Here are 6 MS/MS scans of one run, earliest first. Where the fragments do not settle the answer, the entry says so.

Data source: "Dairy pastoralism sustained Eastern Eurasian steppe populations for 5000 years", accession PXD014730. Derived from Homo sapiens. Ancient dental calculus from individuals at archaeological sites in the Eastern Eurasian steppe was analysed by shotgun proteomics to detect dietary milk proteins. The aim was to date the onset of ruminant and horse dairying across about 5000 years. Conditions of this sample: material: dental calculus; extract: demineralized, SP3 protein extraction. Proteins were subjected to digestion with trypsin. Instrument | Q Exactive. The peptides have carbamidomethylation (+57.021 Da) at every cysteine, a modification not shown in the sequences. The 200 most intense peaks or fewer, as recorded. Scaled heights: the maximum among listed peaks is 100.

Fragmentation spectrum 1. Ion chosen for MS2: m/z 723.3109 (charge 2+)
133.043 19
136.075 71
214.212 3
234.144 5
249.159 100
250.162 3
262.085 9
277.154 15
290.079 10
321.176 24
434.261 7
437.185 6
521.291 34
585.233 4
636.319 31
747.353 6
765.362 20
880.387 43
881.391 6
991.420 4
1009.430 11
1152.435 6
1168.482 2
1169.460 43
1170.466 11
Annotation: 234.144 = y2 +SK | 321.176 = y3 +S | 434.261 = y4 +I | 521.291 = y5 +S | 636.319 = y6 +D | 765.362 = y7 +Q(+0.98) | 880.387 = y8 +N(+0.98) | 1009.430 = y9 +E | 1169.460 = y10 +C | 585.233 = y10^2+ | 277.154 = b2 +YI | 437.185 = b3 +C | 747.353 = y7-H2O | 991.420 = y9-H2O | 1152.435 = y10-NH3 | 249.159 = a2 | 262.085 = internal-CE-CO | 290.079 = internal-CE | 133.043 = immonium C(cam) | 136.075 = immonium Y | 250.162 = a2 M+1 | 881.391 = y8 M+1 | 1170.466 = y10 M+1
What it could be:
1) YICEN(+0.98)Q(+0.98)DSISSK (prob. 99%)
Mods: deamidation on N5 and deamidation on Q6
Error: +3.1 ppm
Residues the ladder does not order: Y1-I2, S11-K12

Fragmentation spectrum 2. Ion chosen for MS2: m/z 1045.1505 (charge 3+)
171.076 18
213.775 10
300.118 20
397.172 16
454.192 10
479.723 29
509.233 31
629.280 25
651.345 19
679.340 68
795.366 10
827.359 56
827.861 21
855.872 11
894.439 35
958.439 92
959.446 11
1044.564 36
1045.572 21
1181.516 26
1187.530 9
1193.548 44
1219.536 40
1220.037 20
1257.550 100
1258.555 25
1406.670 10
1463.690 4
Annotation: 958.439 = y7 | 479.723 = y7^2+ | 1187.530 = y20^2+ | 959.446 = y7 M+1
What it could be:
1) AEGLGMVTEEGSGEKVLQDDEFTCDLFR via the M+1 peak (prob. 45%)

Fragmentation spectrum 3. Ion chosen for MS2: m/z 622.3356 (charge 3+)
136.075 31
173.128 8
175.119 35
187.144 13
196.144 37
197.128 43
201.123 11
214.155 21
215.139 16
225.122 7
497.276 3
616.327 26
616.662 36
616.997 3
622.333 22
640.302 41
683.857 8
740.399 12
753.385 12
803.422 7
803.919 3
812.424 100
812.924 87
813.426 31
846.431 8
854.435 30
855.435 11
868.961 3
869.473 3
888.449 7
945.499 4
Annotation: 175.119 = y1 +R | 640.302 = y5 | 753.385 = y6 +L | 854.435 = y7 +T | 683.857 = y11^2+ | 740.399 = y12^2+ +L | 812.424 = y14^2+ +GS | 868.961 = y15^2+ +L | 803.422 = y14-H2O^2+ | 225.122 = b2-NH3 | 497.276 = b9-H2O^2+ | 214.155 = a2 | 616.327 = p-H2O^3+ | 616.662 = p-NH3^3+ | 622.333 = p^3+ | 173.128 = internal-SL-CO | 187.144 = internal-TL-CO | 197.128 = internal-TL-H2O | 201.123 = internal-SL | 215.139 = internal-TL | 136.075 = immonium Y | 616.997 = p-NH3^3+ M+1 | 803.919 = y14-H2O^2+ M+1 | 812.924 = y14^2+ M+1 | 813.426 = y14^2+ M+2 | 855.435 = y7 M+1
What it could be:
1) QLGSLQRLN(+0.98)TLSQYSR (prob. 50%)
2) QLGSLQ(+0.98)RLNTLSQYSR (prob. 45%)
Too few site-determining ions to place the modification firmly.

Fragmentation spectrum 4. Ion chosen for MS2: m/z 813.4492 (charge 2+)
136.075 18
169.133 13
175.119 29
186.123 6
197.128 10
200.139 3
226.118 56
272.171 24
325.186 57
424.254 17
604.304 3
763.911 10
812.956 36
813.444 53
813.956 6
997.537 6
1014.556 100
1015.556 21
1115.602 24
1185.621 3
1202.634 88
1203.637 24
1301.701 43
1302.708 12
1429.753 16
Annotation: 604.304 = y5 | 1014.556 = y9 | 1115.602 = y10 +T | 1202.634 = y11 +S | 1301.701 = y12 +V | 1429.753 = y13 +Q | 763.911 = y14^2+ +P | 197.128 = b2 +VP | 325.186 = b3 +Q | 424.254 = b4 +V | 997.537 = y9-NH3 | 169.133 = a2 | 813.444 = p^2+ | 226.118 = internal-PQ | 1015.556 = y9 M+1 | 1203.637 = y11 M+1 | 1302.708 = y12 M+1
What it could be:
1) VPQVSTPTLVEVSRN (prob. 99%)
Mods: none
Error: +3.3 ppm
Residues the ladder does not order: P7-V10, E11-N15

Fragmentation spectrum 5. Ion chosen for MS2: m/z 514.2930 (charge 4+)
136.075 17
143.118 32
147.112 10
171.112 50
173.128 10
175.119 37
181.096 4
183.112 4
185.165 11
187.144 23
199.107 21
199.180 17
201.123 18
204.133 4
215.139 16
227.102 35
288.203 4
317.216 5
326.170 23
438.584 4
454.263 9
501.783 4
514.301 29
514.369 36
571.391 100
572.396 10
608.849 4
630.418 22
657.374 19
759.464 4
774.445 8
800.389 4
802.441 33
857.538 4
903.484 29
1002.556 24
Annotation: 147.112 = y1 +K | 204.133 = y2 +G | 317.216 = y3 +L | 774.445 = y7 | 903.484 = y8 +E | 1002.556 = y9 +V | 501.783 = y9^2+ | 608.849 = y11^2+ +TL | 657.374 = y12^2+ +P | 438.584 = y12^3+ | 454.263 = b4
What it could be:
1) KVPQ(+0.98)VSTPTLVEVSRN(+0.98)LGK (prob. 85%)
Mods: deamidation on Q4 and deamidation on N16
Error: +0.5 ppm
Residues the ladder does not order: K1-Q4, V5-T7, T9-L10, V13-N16

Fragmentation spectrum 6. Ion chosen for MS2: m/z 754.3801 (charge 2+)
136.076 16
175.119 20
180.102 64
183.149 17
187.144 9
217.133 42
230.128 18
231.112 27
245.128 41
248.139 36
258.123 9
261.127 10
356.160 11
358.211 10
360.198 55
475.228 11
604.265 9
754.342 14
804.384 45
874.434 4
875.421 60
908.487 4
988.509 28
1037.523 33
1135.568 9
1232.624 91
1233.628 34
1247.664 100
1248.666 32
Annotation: 175.119 = y1 +R | 360.198 = y3 +QG | 475.228 = y4 +N(+0.98) | 604.265 = y5 +Q(+0.98) | 804.384 = y7 +SI | 875.421 = y8 +A | 988.509 = y9 +L | 1135.568 = y10 +F | 1232.624 = y11 +P | 258.123 = b2-H2O | 356.160 = b3-NH3 | 248.139 = a2 | 217.133 = internal-FP-CO | 245.128 = internal-FP | 358.211 = internal-PFL | 1233.628 = y11 M+1
What it could be:
1) QFPFLASIQ(+0.98)N(+0.98)QGR (prob. 95%)
Mods: deamidation on Q9 and deamidation on N10
Error: -0.7 ppm
Residues the ladder does not order: Q1-F2, S7-I8, Q11-G12